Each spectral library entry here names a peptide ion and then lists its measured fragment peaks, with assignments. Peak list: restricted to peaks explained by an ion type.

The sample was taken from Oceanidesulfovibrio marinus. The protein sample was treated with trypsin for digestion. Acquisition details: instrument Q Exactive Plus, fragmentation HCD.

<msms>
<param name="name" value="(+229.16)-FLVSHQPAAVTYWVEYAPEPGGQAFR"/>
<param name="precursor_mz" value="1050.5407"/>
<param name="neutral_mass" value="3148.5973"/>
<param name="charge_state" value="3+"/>
<data>
  <p productMz="958.472" height="999" assignment="y9+"/>
  <p productMz="681.889" height="710" assignment="b11-H2O++"/>
  <p productMz="590.836" height="519" assignment="b9++"/>
  <p productMz="471.273" height="446" assignment="b6++"/>
  <p productMz="732.377" height="423" assignment="y7+"/>
  <p productMz="763.421" height="413" assignment="b12-H2O++"/>
  <p productMz="640.371" height="406" assignment="b10++"/>
  <p productMz="941.540" height="399" assignment="b6+"/>
  <p productMz="1029.509" height="351" assignment="y10+"/>
  <p productMz="979.521" height="273" assignment="b15++"/>
  <p productMz="555.317" height="271" assignment="b8++"/>
  <p productMz="865.465" height="260" assignment="b13++"/>
  <p productMz="1321.615" height="248" assignment="y12+"/>
  <p productMz="772.426" height="248" assignment="b12++"/>
  <p productMz="1192.573" height="230" assignment="y11+"/>
  <p productMz="690.895" height="226" assignment="b11++"/>
  <p productMz="915.000" height="182" assignment="b14++"/>
  <p productMz="1420.683" height="136" assignment="y13+"/>
  <p productMz="813.480" height="136" assignment="b5+"/>
  <p productMz="240.134" height="97" assignment="internal PAA"/>
  <p productMz="159.091" height="93" assignment="imm W"/>
  <p productMz="589.390" height="87" assignment="b3+"/>
  <p productMz="1606.763" height="86" assignment="y14+"/>
  <p productMz="676.422" height="78" assignment="b4+"/>
  <p productMz="490.319" height="75" assignment="b2+"/>
  <p productMz="1279.735" height="75" assignment="b10+"/>
  <p productMz="1061.055" height="65" assignment="b16++"/>
  <p productMz="339.202" height="65" assignment="internal PAAV"/>
  <p productMz="175.118" height="57" assignment="y1+"/>
  <p productMz="230.170" height="56" assignment="whole tag"/>
</data>
</msms>
ID confidence: secure

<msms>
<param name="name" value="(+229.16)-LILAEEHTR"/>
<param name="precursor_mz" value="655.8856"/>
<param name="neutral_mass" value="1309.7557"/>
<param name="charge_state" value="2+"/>
<data>
  <p productMz="110.071" height="999" assignment="imm H"/>
  <p productMz="230.170" height="806" assignment="whole tag"/>
  <p productMz="175.119" height="635" assignment="y1+"/>
  <p productMz="343.253" height="542" assignment="b1+"/>
  <p productMz="647.373" height="375" assignment="precursor-NH3++"/>
  <p productMz="456.337" height="370" assignment="b2+"/>
  <p productMz="413.225" height="311" assignment="y3+"/>
  <p productMz="968.517" height="274" assignment="y8+"/>
  <p productMz="898.542" height="261" assignment="b6+"/>
  <p productMz="315.259" height="252" assignment="a1+"/>
  <p productMz="855.430" height="236" assignment="y7+"/>
  <p productMz="769.502" height="221" assignment="b5+"/>
  <p productMz="646.879" height="213" assignment="precursor-H2O++"/>
  <p productMz="542.268" height="199" assignment="y4+"/>
  <p productMz="569.422" height="170" assignment="b3+"/>
  <p productMz="742.348" height="143" assignment="y6+"/>
  <p productMz="640.458" height="105" assignment="b4+"/>
  <p productMz="518.305" height="97" assignment="b7++"/>
</data>
</msms>
ID confidence: secure

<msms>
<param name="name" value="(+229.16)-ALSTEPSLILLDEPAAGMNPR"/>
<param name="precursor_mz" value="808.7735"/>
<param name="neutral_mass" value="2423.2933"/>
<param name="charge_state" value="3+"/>
<data>
  <p productMz="813.403" height="999" assignment="y8+"/>
  <p productMz="731.413" height="667" assignment="b5+"/>
  <p productMz="1028.582" height="484" assignment="b8+"/>
  <p productMz="1057.472" height="480" assignment="y10+"/>
  <p productMz="897.487" height="319" assignment="b7-H2O+"/>
  <p productMz="942.445" height="265" assignment="y9+"/>
  <p productMz="1170.556" height="252" assignment="y11+"/>
  <p productMz="915.498" height="247" assignment="b7+"/>
  <p productMz="272.171" height="222" assignment="y2+"/>
  <p productMz="1141.666" height="207" assignment="b9+"/>
  <p productMz="167.081" height="194" assignment="internal PS-H2O"/>
  <p productMz="574.276" height="182" assignment="y5+"/>
  <p productMz="407.205" height="158" assignment="y8++"/>
  <p productMz="199.180" height="140" assignment="internal LI-CO"/>
  <p productMz="227.175" height="140" assignment="internal LI"/>
  <p productMz="280.165" height="133" assignment="internal PSL-H2O"/>
  <p productMz="645.313" height="125" assignment="y6+"/>
  <p productMz="1283.641" height="114" assignment="y12+"/>
  <p productMz="386.214" height="112" assignment="y3+"/>
  <p productMz="342.202" height="98" assignment="internal LLD"/>
  <p productMz="230.170" height="84" assignment="whole tag"/>
  <p productMz="716.350" height="84" assignment="y7+"/>
  <p productMz="298.176" height="78" assignment="internal PSL"/>
  <p productMz="185.092" height="77" assignment="internal PS"/>
  <p productMz="169.097" height="77" assignment="internal PA"/>
  <p productMz="1010.570" height="70" assignment="b8-H2O+"/>
  <p productMz="175.119" height="64" assignment="y1+"/>
  <p productMz="1254.753" height="63" assignment="b10+"/>
  <p productMz="229.118" height="63" assignment="internal LD"/>
  <p productMz="255.145" height="59" assignment="y2-NH3+"/>
  <p productMz="245.076" height="59" assignment="internal DE"/>
</data>
</msms>
ID confidence: secure

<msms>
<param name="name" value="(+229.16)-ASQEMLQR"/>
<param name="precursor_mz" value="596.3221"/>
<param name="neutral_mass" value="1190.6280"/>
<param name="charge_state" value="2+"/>
<data>
  <p productMz="175.119" height="999" assignment="y1+"/>
  <p productMz="230.170" height="641" assignment="whole tag"/>
  <p productMz="645.340" height="615" assignment="b4+"/>
  <p productMz="776.381" height="494" assignment="b5+"/>
  <p productMz="889.466" height="329" assignment="b6+"/>
  <p productMz="547.301" height="303" assignment="y4+"/>
  <p productMz="286.151" height="266" assignment="y2-NH3+"/>
  <p productMz="301.207" height="235" assignment="b1+"/>
  <p productMz="158.092" height="224" assignment="y1-NH3+"/>
  <p productMz="891.434" height="205" assignment="y7+"/>
  <p productMz="273.212" height="183" assignment="a1+"/>
  <p productMz="587.318" height="181" assignment="precursor-H2O++"/>
  <p productMz="104.053" height="177" assignment="imm M"/>
  <p productMz="1017.530" height="144" assignment="b7+"/>
  <p productMz="516.297" height="126" assignment="b3+"/>
  <p productMz="388.239" height="124" assignment="b2+"/>
  <p productMz="617.344" height="114" assignment="a4+"/>
  <p productMz="101.071" height="104" assignment="imm Q"/>
  <p productMz="303.177" height="100" assignment="y2+"/>
  <p productMz="112.087" height="80" assignment="imm R-NH3"/>
</data>
</msms>
ID confidence: secure